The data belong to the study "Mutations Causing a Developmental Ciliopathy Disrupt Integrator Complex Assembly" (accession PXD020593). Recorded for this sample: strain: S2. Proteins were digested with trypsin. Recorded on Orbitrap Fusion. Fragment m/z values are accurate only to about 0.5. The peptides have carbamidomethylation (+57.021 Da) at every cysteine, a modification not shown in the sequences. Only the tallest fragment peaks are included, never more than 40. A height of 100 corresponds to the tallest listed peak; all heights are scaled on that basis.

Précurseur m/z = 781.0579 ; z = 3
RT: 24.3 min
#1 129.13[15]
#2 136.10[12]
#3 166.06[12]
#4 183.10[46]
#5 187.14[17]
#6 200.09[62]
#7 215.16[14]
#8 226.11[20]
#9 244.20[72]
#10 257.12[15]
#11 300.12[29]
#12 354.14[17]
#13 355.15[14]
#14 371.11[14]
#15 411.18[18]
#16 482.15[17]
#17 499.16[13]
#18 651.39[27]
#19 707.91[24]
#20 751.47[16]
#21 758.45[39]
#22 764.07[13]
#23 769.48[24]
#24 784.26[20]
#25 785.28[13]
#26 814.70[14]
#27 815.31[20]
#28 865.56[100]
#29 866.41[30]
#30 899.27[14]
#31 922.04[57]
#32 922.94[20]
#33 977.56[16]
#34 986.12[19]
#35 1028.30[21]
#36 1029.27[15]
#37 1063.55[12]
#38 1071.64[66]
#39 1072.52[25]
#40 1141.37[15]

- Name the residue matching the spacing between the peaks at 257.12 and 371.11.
  The gap amounts to 113.99; the matching residue is asparagine (N) at residue mass 114.04.

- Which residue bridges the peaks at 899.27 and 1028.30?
  For a gap of 129.03, the match is glutamate (E), with residue mass 129.04.

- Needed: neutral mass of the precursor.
  Result 2340.152 Da; calc: (m/z − 1.00728) × 3.

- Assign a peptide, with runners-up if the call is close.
  AQGNQITLTICIEDHQFQPK [almost certain]

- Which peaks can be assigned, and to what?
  {"y2": 244.20, "y6": 784.26, "y7": 899.27, "y8": 1028.30, "y9": 1141.37, "y10^2": 651.39, "y11^2": 707.91, "y12^2": 758.45, "y13^2": 815.31, "y14^2": 865.56, "y15^2": 922.04, "y16^2": 986.12, "y18^2": 1071.64, "b2": 200.09, "b3": 257.12, "b4": 371.11, "b5": 499.16, "y2-18": 226.11, "b2-17": 183.10, "b5-17": 482.15, "y1-18 or b3^2": 129.13, "y3-18 or b4-17": 354.14, "y8 isotope": 1029.27}